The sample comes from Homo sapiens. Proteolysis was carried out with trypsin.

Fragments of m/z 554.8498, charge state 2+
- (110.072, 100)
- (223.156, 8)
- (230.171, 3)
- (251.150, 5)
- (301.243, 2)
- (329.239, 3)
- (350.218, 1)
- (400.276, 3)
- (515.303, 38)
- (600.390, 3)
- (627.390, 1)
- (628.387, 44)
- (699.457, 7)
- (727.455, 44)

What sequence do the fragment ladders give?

A precursor at m/z 554.8498 with charge 2+ means a neutral mass of 1107.685 Da.

Beginning at a proton (1.007), read the b ions from the N-terminus:
b1 329.239: +328.232 = V with the terminal +229.16
b2 400.276: +71.037 = A
b3 515.303: +115.027 = D
b4 628.387: +113.084 = L/I
b5 727.455: +99.068 = V
Last b ion to whole peptide (MH+, less water): 363.23 = a gap that this step does not resolve

Sequence with mass gaps: (+229.16)-VADLV<gap 363.23>. Leu and Ile weigh the same, so both are written L.

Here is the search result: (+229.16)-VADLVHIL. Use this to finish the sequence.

363.23 Da is HIL, whose residues add up to 363.227.
The peptide's calculated mass is 1107.685 Da.

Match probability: 0.98
Assigned peaks: 110.072 is H immonium; 628.387 is b4; 727.455 is b5; 515.303 is b3; 223.156 is HI-CO internal; 699.457 is a5; 251.150 is HI internal; 230.171 is whole tag; 600.390 is a4; 400.276 is b2; 329.239 is b1; 301.243 is a1; 350.218 is LVH internal